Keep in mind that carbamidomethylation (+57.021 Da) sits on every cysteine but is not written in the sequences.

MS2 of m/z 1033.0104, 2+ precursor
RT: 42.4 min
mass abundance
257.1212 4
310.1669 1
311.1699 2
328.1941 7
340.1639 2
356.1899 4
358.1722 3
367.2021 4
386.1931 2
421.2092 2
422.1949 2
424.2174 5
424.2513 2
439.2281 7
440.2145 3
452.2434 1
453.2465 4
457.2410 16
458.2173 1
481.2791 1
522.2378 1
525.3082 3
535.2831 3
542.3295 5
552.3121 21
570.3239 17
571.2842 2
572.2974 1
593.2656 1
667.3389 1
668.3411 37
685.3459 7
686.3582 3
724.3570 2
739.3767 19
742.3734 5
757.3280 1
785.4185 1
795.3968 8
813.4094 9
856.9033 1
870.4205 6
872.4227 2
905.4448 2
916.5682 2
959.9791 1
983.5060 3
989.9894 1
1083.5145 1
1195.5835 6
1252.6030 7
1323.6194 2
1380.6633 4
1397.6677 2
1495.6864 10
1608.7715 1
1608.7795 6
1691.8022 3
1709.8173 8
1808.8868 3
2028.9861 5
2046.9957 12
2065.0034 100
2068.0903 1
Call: AGQVTLN[Deamidated]GAGPDLMAPFGGYK (firm)
PTMs: deamidation on N7
Chemical formula: C92H141N23O29S
Monoisotopic mass: 2063.9986 Da
Error: +3.7 ppm
Cleavages seen: 15 of 20
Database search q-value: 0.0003
From protein: Aldehyde dehydrogenase (CCNA_00424, A0A0H3C6U9)
Protein positions: 427-447
Organism: Caulobacter vibrioides
Measured neutral mass: 2064.006 Da
Residues whose order the peaks leave open: A1-Q3, P11-D12, G19-K21
Fragment matches: 257.1212 [b3]; 356.1899 [b4]; 367.2021 [y3]; 424.2174 [y4]; 439.2281 [b5-H2O]; 440.2145 [b5-NH3]; 457.2410 [b5]; 522.2378 [internal PFGGY]; 542.3295 [a6]; 552.3121 [b6-H2O]; 570.3239 [b6]; 571.2842 [y5]; 667.3389 [b7-H2O]; 668.3411 [y6]; 685.3459 [b7]; 724.3570 [b8-H2O]; 739.3767 [y7]; 742.3734 [b8]; 785.4185 [a9]; 795.3968 [b9-H2O]; 813.4094 [b9]; 870.4205 [b10]; 959.9791 [y19-H2O++]; 983.5060 [y9]; 1195.5835 [b13]; 1252.6030 [y12]; 1323.6194 [y13]; 1380.6633 [y14]; 1397.6677 [b15]; 1495.6864 [y15]; 1608.7715 [y16]; 1691.8022 [y17-H2O]; 1709.8173 [y17]; 1808.8868 [y18]; 2065.0034 [precursor]

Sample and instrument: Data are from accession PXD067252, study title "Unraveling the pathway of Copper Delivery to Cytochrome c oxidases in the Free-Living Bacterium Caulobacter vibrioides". Sample from Caulobacter vibrioides NA1000. Sample conditions: strain: NA1000; material: whole cells. Digestion of the proteins employed trypsin. Measurements were performed with timsTOF Pro as the instrument.